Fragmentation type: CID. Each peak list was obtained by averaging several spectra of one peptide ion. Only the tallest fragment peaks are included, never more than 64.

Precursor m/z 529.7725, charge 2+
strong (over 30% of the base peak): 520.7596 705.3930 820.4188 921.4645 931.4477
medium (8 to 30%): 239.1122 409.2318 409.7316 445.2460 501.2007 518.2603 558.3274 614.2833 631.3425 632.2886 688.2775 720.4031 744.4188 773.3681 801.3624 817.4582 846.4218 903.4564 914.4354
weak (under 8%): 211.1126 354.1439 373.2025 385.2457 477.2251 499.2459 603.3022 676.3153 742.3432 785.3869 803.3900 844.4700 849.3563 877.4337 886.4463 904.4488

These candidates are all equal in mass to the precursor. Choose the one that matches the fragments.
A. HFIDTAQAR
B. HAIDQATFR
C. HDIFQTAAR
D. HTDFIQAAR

Candidate D. Count of matched b and y ions: 3 for A, 1 for B, 2 for C and 9 for D.

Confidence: 99%
Fragment annotation:
y8	921.4645
y7	820.4188
prec-H2O++	520.7596
y6	705.3930
y5	558.3274
b4	501.2007
y4	445.2460
y8-H2O	903.4564
b5	614.2833
b2	239.1122
y8-H2O iso1	904.4488
b6	742.3432
int TDFI	477.2251
a2	211.1126
y7-NH3	803.3900